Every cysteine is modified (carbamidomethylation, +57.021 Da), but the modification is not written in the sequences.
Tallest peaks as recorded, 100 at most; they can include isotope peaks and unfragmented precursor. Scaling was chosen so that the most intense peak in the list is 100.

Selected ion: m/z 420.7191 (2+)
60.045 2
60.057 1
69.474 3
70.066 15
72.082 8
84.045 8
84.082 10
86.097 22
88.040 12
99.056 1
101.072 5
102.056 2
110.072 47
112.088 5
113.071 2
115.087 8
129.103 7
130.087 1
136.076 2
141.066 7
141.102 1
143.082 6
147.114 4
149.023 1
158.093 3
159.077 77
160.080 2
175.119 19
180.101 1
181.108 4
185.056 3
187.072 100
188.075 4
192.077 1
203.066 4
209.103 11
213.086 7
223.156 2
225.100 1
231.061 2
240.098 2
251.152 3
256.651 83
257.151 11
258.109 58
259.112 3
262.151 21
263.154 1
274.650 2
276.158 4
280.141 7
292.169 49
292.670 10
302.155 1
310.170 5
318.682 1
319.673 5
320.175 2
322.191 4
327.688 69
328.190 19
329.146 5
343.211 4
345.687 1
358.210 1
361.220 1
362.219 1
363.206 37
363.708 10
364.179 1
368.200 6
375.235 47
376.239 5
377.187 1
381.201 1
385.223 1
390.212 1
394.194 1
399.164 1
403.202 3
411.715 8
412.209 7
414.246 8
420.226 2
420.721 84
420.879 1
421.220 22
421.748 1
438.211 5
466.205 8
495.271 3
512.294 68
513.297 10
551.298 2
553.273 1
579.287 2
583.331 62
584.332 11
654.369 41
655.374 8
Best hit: DAAAHLSR (high)
Modified residues: none | Molecular formula: C34H57N13O12 | Precursor mass error: -1.6 ppm | Share of listed intensity explained: 87% | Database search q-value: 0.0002 | Source protein: Probable cytosol aminopeptidase (pepA, A0ABX6EDY8) | Protein positions: 51-58 | Observed mass: 839.424 Da | Stretches of unproven order: none
Peaks accounted for: 187.07 is b2, 420.72 is prec^2+, 256.65 is y4^2+, 159.08 is a2, 327.69 is y6^2+, 512.29 is y4, 583.33 is y5, 258.11 is b3, 292.17 is y5^2+, 110.07 is immonium H, 375.24 is y3, 654.37 is y6, 363.21 is y7^2+, 421.22 is prec^2+ isotope, 86.10 is immonium L/I, 262.15 is y2, 328.19 is y6^2+ isotope, 175.12 is y1, 88.04 is a1, 209.10 is int AH, 257.15 is y4^2+ isotope, 584.33 is y5 isotope, 513.30 is y4 isotope, 292.67 is y5^2+ isotope, 363.71 is y7^2+ isotope, 411.72 is prec-H2O^2+, 655.37 is y6 isotope, 115.09 is int AA-CO, 466.21 is b5, 280.14 is int AAH, 412.21 is prec-NH3^2+, 143.08 is int AA, 438.21 is a5, 112.09 is immonium R-NH3, 329.15 is b4, 376.24 is y3 isotope, 188.08 is b2 isotope, 181.11 is int AH-CO, 495.27 is y4-NH3, 251.15 is int HL, 158.09 is y1-NH3, 259.11 is b3 isotope, 60.05 is immonium S, 160.08 is a2 isotope, 551.30 is a6, 223.16 is int HL-CO, 579.29 is b6, 240.10 is b3-H2O, 318.68 is y6-H2O^2+, 263.15 is y2 isotope, 358.21 is y3-NH3

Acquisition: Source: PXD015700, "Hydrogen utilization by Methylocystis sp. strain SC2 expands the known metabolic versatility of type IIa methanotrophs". Material from Methylocystis hydrogenophila was analysed. Conditions of this sample: strain: SC2; material: cells. The proteins were cleaved with trypsin. The measurements were made on Q Exactive.